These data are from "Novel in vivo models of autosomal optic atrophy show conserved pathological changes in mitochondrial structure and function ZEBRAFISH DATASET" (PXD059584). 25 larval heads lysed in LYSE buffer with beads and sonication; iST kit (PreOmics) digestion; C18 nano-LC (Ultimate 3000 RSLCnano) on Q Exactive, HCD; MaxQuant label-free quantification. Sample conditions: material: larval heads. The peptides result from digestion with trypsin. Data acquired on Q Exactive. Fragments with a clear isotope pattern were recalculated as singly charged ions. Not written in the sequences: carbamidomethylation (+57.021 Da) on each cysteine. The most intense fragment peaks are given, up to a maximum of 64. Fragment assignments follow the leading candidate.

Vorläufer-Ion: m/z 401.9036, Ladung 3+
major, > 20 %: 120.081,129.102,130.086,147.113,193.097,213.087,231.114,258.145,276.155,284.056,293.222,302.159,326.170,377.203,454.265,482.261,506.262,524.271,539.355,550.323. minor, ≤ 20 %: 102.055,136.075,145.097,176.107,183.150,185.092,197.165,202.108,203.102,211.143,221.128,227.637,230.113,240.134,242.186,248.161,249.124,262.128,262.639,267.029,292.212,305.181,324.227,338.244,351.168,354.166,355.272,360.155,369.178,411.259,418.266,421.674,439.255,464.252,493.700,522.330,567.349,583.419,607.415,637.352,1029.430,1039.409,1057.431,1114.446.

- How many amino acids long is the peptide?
  10 residues in total.

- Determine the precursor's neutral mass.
  Applying (m/z − 1.00728) × 3 yields 1202.689 Da.

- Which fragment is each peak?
  147.113 y1, 276.155 y2, 377.203 y3, 524.271 y4, 262.639 y4^2, 637.352 y5, 242.186 b2, 454.265 b4, 227.637 b4^2, 567.349 b5, 129.102 y1-H2O, 130.086 y1-NH3, 258.145 y2-H2O, 506.262 y4-H2O, 550.323 b5-NH3, 539.355 a5, 185.092 internal PD-CO, 213.087 internal PD, 221.128 internal FT-CO, 231.114 internal FT-H2O, 249.124 internal FT, 326.170 internal PDL, 439.255 internal PDLI, 102.055 imm E, 120.081 imm F

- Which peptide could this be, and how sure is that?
  LKPDLIFTEK
Estimated confidence: almost certain, 99%
Also possible: none close

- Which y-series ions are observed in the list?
  y1, y2, y3, y4 and y5.

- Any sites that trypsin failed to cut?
  Missed sites: 0.